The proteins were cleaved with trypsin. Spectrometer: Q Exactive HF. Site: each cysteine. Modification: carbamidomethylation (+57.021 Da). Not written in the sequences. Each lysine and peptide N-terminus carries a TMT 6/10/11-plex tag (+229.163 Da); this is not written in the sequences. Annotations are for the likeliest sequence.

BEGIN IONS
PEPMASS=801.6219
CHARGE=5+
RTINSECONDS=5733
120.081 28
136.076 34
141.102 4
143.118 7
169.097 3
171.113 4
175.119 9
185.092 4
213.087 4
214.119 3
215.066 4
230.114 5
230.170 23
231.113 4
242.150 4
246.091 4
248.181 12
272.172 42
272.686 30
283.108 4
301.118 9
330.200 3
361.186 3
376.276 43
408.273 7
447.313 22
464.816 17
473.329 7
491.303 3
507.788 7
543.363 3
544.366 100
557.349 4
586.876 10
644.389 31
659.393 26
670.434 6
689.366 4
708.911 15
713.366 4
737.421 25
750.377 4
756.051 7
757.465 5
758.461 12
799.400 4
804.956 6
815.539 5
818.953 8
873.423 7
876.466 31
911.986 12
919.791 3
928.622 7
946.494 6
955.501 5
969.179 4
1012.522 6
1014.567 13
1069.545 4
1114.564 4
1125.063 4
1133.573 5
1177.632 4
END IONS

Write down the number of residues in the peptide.
30 residues.

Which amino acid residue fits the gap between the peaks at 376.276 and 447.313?
Observed 71.037, residue mass 71.037, matched to alanine (A).

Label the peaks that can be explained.
120.081 [immonium F]; 136.076 [immonium Y]; 141.102 [int(PA-CO)]; 143.118 [int(GI-CO)]; 169.097 [int(PA)]; 171.113 [int(GI)]; 185.092 [int(DP-CO)]; 213.087 [int(DP)]; 214.119 [int(VN)]; 230.114 [int(TAG)]; 230.170 [whole tag]; 242.150 [int(AGI)]; 246.091 [int(NM)]; 272.686 [y3++]; 330.200 [y4++]; 361.186 [int(FVN)]; 376.276 [y1+]; 408.273 [b3++]; 447.313 [y2+]; 464.816 [b4++]; 491.303 [y8-H2O++]; 544.366 [y3+]; 586.876 [b6++]; 644.389 [b7++]; 659.393 [y4+]; 708.911 [b8++]; 737.421 [b9++]; 758.461 [y5+]; 815.539 [b3+]; 818.953 [b10++]; 876.466 [b11++]; 911.986 [b12++]; 928.622 [b4+]; 946.494 [b13-H2O++]; 955.501 [b13++]; 1012.522 [b14++]; 1069.545 [b15++]; 1125.063 [b16-NH3++]; 1133.573 [b16++]

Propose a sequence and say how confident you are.
VKELPFDEGYDASNNQFVNMFTAGIVDPAK (firm, 99%)
Looks chimeric with: VVELSQEYLGAIGTAWADPR (3+), giving 175.119 [y1+]; 272.172 [y2+]; 557.349 [b3+]; 670.434 [b4+]; 757.465 [b5+]; 873.423 [y8+]; 1014.567 [b7+]; 1114.564 [y11+]; 1177.632 [b8+]